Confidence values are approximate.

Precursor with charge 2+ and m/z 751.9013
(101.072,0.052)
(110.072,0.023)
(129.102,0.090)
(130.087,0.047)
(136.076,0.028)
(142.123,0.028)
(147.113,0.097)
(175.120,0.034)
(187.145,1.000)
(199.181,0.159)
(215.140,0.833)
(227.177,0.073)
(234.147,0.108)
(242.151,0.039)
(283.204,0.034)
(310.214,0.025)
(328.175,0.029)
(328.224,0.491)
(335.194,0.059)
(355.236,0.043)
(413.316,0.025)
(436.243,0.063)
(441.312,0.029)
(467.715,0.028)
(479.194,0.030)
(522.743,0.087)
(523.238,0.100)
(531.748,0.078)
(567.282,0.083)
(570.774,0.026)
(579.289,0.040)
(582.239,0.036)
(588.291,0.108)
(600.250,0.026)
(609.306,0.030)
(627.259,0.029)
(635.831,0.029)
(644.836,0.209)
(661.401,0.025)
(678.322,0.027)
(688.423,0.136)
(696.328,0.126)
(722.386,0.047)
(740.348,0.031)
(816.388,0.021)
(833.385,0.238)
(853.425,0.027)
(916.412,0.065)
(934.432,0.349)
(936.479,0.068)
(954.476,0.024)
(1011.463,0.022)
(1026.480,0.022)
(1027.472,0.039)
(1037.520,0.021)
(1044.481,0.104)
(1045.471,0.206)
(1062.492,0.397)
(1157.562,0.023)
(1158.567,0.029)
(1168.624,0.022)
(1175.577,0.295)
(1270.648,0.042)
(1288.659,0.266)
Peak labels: 147.113 y1, 234.147 y2, 335.194 y3, 436.243 y4, 567.282 y5, 696.328 y6, 833.385 y7, 934.432 y8, 467.715 y8^2+, 1062.492 y9, 531.748 y9^2+, 1175.577 y10, 588.291 y10^2+, 1288.659 y11, 644.836 y11^2+, 215.140 b2, 328.224 b3, 441.312 b4, 129.102 y1-H2O, 130.087 y1-NH3, 678.322 y6-H2O, 916.412 y8-H2O, 1044.481 y9-H2O, 1045.471 y9-NH3, 522.743 y9-H2O^2+, 523.238 y9-NH3^2+, 1157.562 y10-H2O, 579.289 y10-H2O^2+, 1270.648 y11-H2O, 635.831 y11-H2O^2+, 310.214 b3-H2O, 187.145 a2, 413.316 a4, 199.181 internal IL-CO, 227.177 internal IL, 242.151 internal IQ, 355.236 internal LIQ, 101.072 imm(Q), 110.072 imm(H), 1158.567 y10-H2O isotope
Possible sequences: {"TILIQTHEMTTSK": "99%"}
Mods: none
Formula: C64H111N17O22S
Error: +4.7 ppm
Matched intensity: 88%
Backbone bonds with an ion: 11 of 12
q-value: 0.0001
Taxon: Saccharomyces cerevisiae
Neutral mass: 1501.788 Da

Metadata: Sample from Saccharomyces cerevisiae. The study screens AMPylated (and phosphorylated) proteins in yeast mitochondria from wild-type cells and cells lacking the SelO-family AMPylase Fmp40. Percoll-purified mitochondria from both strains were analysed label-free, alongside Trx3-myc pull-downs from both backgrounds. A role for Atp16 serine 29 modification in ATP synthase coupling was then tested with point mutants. Conditions of this sample: material: mitochondria; genotype: fmp40 deletion; method: Orbitrap Exploris 480, DDA positive mode. Protein cleavage by trypsin. MS/MS fragmentation: HCD.